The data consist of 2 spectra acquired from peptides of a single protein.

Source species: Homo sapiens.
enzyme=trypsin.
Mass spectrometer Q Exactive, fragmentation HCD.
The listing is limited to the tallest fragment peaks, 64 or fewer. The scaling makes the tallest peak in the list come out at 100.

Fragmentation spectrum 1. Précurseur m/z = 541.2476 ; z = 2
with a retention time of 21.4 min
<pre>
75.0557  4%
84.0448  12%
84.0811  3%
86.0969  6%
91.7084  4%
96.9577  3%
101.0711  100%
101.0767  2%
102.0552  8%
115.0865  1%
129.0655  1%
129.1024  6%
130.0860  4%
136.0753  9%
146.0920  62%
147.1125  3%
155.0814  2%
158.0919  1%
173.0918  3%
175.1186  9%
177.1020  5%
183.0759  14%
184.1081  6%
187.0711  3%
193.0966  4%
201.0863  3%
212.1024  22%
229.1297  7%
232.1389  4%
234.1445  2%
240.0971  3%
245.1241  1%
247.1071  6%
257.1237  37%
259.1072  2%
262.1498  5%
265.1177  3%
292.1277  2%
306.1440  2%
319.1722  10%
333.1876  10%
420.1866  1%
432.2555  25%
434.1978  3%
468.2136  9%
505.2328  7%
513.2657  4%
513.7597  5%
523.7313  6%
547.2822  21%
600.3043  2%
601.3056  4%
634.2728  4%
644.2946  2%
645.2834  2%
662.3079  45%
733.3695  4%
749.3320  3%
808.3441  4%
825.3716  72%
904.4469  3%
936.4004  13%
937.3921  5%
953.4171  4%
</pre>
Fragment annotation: 101.0711 a1, 825.3716 y7, 662.3079 y6, 257.1237 b2, 432.2555 y4, 547.2822 y5, 936.4004 y8-NH3, 84.0448 immonium Q-NH3, 333.1876 y3, 136.0753 immonium Y, 175.1186 y1, 468.2136 y8-H2O++, 229.1297 a2, 262.1498 y2, 808.3441 y7-NH3, 240.0971 b2-NH3, 645.2834 y6-NH3, 292.1277 int(QY), 644.2946 y6-H2O, 158.0919 y1-NH3, 129.0655 b1, 420.1866 b3, 245.1241 y2-NH3
Best candidate: [Carbamidomethyl]-AQYDDVASR (prob. 85%)

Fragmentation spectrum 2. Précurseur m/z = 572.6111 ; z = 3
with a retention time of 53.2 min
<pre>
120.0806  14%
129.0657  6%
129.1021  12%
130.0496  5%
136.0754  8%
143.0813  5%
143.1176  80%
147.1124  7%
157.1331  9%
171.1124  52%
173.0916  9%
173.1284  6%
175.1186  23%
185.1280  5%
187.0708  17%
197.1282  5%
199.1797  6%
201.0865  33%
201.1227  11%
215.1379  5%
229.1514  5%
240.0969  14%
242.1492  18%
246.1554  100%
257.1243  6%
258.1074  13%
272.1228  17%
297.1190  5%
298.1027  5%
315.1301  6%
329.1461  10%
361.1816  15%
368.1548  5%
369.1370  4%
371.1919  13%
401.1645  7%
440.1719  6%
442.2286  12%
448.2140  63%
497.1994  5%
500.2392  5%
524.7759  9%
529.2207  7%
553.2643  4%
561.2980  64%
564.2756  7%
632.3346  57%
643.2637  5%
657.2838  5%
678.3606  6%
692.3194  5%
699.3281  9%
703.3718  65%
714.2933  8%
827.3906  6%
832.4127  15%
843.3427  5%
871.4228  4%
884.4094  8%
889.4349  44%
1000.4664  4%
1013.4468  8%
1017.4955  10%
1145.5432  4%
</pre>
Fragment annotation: 246.1554 y2, 143.1176 a2, 703.3718 y7, 561.2980 y5, 448.2140 y4, 632.3346 y6, 171.1124 b2, 889.4349 y9, 201.0865 int(AE), 175.1186 y1, 242.1492 b3, 187.0708 int(GE), 272.1228 int(AEA), 361.1816 y3, 832.4127 y8, 240.0969 int(EQ-H2O), 258.1074 int(EQ), 371.1919 b4, 442.2286 b5, 201.1227 int(LS), 1017.4955 y10, 329.1461 int(AEQ), 173.0916 int(AE-CO), 699.3281 b7, 157.1331 int(AL-CO), 1013.4468 b10, 884.4094 b9, 401.1645 int(AEAE), 564.2756 y11-H2O++, 173.1284 int(LS-CO), 827.3906 b8, 257.1243 int(QQ), 315.1301 int(QGE), 185.1280 int(AL), 297.1190 int(QGE-H2O), 143.0813 int(AA), 1145.5432 y11, 871.4228 y9-H2O, 1000.4664 y10-NH3, 553.2643 b6-H2O
Best candidate: AVAEAEQQGEAALSDAR (prob. 99%)

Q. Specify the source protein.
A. Keratin, type II cuticular Hb5 (KRT85, P78386).

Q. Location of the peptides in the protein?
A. AQYDDVASR (297-305), AVAEAEQQGEAALSDAR (366-382).

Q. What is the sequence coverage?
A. Sequence coverage is 5% (26 of 507 residues).